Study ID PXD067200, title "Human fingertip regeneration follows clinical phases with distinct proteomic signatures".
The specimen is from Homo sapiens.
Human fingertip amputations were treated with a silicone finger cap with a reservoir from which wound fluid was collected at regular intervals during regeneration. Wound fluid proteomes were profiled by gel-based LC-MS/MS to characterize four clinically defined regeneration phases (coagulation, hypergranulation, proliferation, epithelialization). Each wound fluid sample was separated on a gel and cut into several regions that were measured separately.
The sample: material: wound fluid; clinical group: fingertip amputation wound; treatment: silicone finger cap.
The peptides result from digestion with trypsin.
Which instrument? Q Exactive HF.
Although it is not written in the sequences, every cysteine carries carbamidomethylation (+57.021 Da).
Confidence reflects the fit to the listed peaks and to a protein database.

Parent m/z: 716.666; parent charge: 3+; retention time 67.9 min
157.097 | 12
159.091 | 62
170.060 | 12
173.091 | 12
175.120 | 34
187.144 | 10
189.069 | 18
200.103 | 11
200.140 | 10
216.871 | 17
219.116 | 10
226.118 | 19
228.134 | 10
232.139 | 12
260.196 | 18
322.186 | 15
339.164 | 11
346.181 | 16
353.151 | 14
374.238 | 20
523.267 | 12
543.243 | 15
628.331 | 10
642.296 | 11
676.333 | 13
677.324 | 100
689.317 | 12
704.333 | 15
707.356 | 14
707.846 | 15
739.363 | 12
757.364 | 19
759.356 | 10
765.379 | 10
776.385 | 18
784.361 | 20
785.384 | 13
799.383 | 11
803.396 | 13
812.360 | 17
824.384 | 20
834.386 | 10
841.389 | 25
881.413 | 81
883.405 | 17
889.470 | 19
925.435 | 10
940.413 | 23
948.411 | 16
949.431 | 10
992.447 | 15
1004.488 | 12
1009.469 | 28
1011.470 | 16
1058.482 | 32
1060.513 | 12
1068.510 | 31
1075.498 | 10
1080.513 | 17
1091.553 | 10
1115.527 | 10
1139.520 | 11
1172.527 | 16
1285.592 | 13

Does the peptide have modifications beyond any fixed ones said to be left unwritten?
Yes, the peptide bears oxidation on M3.

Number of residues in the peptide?
Residue count: 18.

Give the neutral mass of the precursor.
With 1.00728 as the proton mass, (m/z − 1.00728) × 3 = 2146.976 Da.

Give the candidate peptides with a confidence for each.
GVM[Oxidation]EHLEQQAQGFPEEFR, probability 99%

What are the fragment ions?
157.097 -> b2; 175.120 -> y1; 226.118 -> y3++; 322.186 -> y2; 339.164 -> y5++; 677.324 -> y5; 784.361 -> a7; 812.360 -> b7; 824.384 -> y6; 881.413 -> y7; 940.413 -> b8; 992.447 -> y8-NH3; 1009.469 -> y8; 1080.513 -> y9; 1139.520 -> b10

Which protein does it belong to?
Spectrin beta chain, erythrocytic (SPTB, P11277), residues 797 to 814.

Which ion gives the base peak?
The ion y5 gives the peak at m/z 677.324; it corresponds to the last 5 residues (PEEFR), charge 1+.